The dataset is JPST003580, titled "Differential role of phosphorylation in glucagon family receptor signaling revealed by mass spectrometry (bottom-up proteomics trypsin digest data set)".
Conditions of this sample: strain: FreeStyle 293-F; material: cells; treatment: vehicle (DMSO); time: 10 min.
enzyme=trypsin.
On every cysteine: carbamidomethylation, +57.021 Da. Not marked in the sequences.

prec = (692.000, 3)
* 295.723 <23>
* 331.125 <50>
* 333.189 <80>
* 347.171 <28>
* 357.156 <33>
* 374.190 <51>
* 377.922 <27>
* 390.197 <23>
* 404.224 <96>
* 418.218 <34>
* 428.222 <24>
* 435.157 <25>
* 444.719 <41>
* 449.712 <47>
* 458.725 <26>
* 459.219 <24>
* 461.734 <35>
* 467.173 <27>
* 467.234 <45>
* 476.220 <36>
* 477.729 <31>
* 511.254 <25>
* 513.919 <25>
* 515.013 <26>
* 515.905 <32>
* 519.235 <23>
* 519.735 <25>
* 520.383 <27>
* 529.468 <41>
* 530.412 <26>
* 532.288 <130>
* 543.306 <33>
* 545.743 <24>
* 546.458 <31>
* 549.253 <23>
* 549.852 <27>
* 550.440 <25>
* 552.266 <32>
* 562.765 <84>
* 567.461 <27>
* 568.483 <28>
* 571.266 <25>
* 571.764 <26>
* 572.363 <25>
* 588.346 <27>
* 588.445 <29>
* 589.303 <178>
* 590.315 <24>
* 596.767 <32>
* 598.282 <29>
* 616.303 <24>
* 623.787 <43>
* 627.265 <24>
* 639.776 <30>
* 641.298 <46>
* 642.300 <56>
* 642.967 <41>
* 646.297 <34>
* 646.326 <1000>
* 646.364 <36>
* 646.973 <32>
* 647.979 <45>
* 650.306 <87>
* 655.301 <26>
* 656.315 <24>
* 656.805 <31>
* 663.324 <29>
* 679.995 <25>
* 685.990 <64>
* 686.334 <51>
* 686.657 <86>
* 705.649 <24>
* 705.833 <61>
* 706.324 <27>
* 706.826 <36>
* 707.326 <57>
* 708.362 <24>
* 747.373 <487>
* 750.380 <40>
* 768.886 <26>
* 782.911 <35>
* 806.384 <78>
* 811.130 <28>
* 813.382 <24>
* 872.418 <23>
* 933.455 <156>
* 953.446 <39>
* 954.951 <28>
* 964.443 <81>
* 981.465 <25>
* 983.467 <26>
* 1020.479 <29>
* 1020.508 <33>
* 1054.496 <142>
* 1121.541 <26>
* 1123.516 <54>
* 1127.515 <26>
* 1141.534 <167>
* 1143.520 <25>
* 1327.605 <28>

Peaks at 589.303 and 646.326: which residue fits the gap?
gap=57.023; residue=glycine (G); residue mass=57.021

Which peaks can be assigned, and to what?
y3 +ASR (333.189); y4 +A (404.224); y6 +GA (532.288); y7 +G (589.303); y8 +G (646.326); y9 +T (747.373); y9++ (374.190); y10 +W (933.455); y10++ (467.234); y11 +S (1020.479); y12 +T (1121.541); y17++ (872.418); b3 +SDQ (331.125); b7 (806.384); b8 +F (953.446); b9 +T (1054.496); b10 +S (1141.534); b10++ (571.266); b11 +W (1327.605); y10-NH3++ (458.725); y12-H2O++ (552.266); b9-NH3++ (519.235); b10-H2O (1123.516); b10-NH3++ (562.765); b11-H2O++ (655.301); b12-H2O++ (705.833); b12-NH3++ (706.324); precursor-H2O+++ (685.990); precursor-NH3+++ (686.334); b9-NH3++ M+1 (519.735); b10++ M+1 (571.764); b12-NH3++ M+1 (706.826); b12-NH3++ M+2 (707.326)

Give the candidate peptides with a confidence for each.
SDQYGRVFTSWTGGGAAASR (confident, 99%)

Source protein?
Protease 1 (P15636, Achromobacter lyticus), residues 429 to 448.

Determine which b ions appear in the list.
b3, b7, b8, b9, b10 and b11.

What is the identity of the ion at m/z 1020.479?
The peak at m/z 1020.479 is assigned to y11, which represents the last 11 residues (SWTGGGAAASR), charge 1+.